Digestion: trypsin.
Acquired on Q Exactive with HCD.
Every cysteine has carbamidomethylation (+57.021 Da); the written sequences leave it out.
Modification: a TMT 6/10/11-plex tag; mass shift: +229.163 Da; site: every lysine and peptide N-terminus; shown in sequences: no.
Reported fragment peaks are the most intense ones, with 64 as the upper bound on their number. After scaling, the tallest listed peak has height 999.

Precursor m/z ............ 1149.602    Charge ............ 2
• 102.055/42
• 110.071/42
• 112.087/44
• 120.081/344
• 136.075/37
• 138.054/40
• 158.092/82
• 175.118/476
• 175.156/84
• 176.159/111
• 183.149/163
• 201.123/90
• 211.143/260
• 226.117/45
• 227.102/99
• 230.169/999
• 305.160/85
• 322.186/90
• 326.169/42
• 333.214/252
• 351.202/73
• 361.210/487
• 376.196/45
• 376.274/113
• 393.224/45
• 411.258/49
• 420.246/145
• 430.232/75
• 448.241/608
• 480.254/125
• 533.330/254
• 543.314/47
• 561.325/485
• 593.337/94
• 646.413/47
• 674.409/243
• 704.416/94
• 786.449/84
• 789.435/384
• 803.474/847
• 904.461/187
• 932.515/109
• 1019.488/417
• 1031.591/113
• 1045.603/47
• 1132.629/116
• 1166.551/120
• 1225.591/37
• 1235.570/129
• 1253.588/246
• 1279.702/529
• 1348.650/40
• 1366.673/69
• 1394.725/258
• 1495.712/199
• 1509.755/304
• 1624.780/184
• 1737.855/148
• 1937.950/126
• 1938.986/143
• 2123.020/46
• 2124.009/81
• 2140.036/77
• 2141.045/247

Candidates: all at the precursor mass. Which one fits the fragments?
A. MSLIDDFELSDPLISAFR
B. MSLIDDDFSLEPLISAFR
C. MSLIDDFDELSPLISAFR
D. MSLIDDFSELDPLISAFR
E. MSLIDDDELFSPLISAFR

B
Looking at matched b and y ions, we get 18 for A, 25 for B, 20 for C, 19 for D and 20 for E.

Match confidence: 99%
Peak identities: 230.169 = intact tag; 803.474 = y7; 448.241 = b2; 1279.702 = y11; 361.210 = b1; 561.325 = b3; 175.118 = y1; 1019.488 = b7; 789.435 = b5; 120.081 = imm. F; 1509.755 = y13; 211.143 = int(PL); 1394.725 = y12; 533.330 = a3; 333.214 = a1; 1253.588 = b9; 674.409 = b4; 1495.712 = b11; 904.461 = b6; 1624.780 = y14; 183.149 = int(PL-CO); 1737.855 = y15; 420.246 = a2; 1235.570 = b9-H2O; 480.254 = y4; 1166.551 = b8; 1132.629 = y10; 932.515 = y8; 227.102 = int(EP); 593.337 = y5; 322.186 = y2; 201.123 = int(SL); 305.160 = y2-NH3; 786.449 = y7-NH3; 158.092 = y1-NH3; 430.232 = b2-H2O; 1366.673 = b10; 411.258 = int(PLIS); 646.413 = a4; 1045.603 = y9; 543.314 = b3-H2O; 393.224 = y3; 376.196 = y3-NH3; 112.087 = imm. R-NH3; 102.055 = imm. E; 1348.650 = b10-H2O; 1225.591 = a9